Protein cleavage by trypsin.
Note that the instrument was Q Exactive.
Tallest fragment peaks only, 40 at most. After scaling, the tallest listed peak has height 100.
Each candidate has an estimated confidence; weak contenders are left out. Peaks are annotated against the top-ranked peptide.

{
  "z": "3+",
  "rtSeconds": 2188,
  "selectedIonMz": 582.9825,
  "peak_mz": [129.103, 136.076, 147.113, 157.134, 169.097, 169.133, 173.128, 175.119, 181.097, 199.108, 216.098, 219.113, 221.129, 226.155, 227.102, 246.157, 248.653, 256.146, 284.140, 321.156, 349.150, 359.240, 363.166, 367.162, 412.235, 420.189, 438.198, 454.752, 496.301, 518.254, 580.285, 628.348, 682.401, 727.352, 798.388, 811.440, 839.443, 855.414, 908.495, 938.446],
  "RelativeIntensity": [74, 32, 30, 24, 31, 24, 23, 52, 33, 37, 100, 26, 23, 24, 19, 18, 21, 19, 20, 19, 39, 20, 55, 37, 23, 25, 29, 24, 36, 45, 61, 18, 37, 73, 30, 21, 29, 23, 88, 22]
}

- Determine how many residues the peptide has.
  Length: 15 residues.

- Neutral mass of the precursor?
  In daltons, 1745.926, from (m/z − 1.00728) × 3.

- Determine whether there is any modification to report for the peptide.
  Negative.

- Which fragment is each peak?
  175.119 y1+ | 226.155 b2+ | 246.157 y2+ | 248.653 y4++ | 359.240 y3+ | 412.235 b3+ | 454.752 y8++ | 496.301 y4+ | 682.401 y6+ | 811.440 y7+ | 839.443 b7+ | 908.495 y8+

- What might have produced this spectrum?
  1. KPWPTTQPESVHLAR - almost certain, 99%

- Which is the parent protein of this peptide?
  Isoleucine--tRNA ligase (ileS, Q1CZ22), residues 970 to 984.